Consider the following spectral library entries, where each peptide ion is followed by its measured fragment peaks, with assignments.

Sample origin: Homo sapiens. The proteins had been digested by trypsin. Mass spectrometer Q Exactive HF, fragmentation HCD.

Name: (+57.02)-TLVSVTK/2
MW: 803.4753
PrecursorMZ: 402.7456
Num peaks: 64
110.0720 7
113.0714 13
120.0813 65
129.1028 23 y1-H2O+
130.0869 13 y1-NH3+
131.0821 34 a1+
136.0759 7
141.0666 8
143.1183 7
147.1134 33 y1+
155.1189 8
158.0929 28
159.1125 6
171.1495 7
172.0724 12
173.1290 6
175.1192 35
177.1029 6
181.1339 6
183.1129 8
185.1655 8
187.1084 12
197.1288 22
199.1444 48
200.1395 9
201.1232 11
215.1385 16
219.1494 47
226.1550 10
227.1390 13
227.4746 7
230.1509 13 y2-H2O+
244.0966 8
244.1657 97 a2+
246.1558 11
248.1607 66 y2+
260.1971 21
268.1662 11
272.1617 20 b2+
282.1818 6
284.0876 7
288.1566 6 int. SVT
301.1147 42
319.1398 7
347.2299 12 y3+
350.1611 15
350.6584 11
359.2407 16
371.2290 10 b3+
380.1784 10
387.2277 9 int. VSVT
414.2003 6
420.1880 5
434.2621 50 y4+
448.1825 23
474.2677 9
503.2807 6
515.3174 7 y5-H2O+
516.2448 7
533.3318 100 y5+
560.3036 80
561.2988 27
646.4126 31 y6+
707.3716 83
Assignment confidence: highly likely

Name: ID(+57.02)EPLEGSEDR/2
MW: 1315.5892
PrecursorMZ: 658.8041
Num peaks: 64
110.0717 21
117.0667 9
120.0811 17
129.1028 41
130.0868 11
136.0765 21
141.1030 14
143.1187 14
147.1136 16
155.0818 12
158.0934 12 y1-NH3+
159.0767 9
159.0926 9
167.0935 11
169.0979 13
173.0924 18
175.1191 57 y1+
183.1129 43
183.1498 9
186.1250 10
187.1446 9
200.1037 17
201.0864 17
201.1259 11
204.1347 30
210.0908 15
218.1178 12
219.1199 12
226.1583 9
227.4654 12
227.4971 15
228.0979 47
230.1531 10
244.1694 11
246.1087 25
258.1492 14 a2+
286.1402 61 b2+
302.0980 23
305.1844 16
341.1828 37
359.1945 13
415.1864 11 b3+
451.7115 17 y8++
481.2426 11
537.7876 10
553.3018 14
560.2775 11
563.2415 33 y5+
637.8187 10
642.3373 15
668.3190 19
692.2808 28 y6+
706.3530 12
734.8681 13
735.3718 15
805.3807 33 y7+
862.4066 75
902.4219 100 y8+
961.4717 54
1013.4660 9 y9-H2O+
1031.4575 31 y9+
1033.5022 10
1074.5656 34
1203.5214 22 y10+
Assignment confidence: highly likely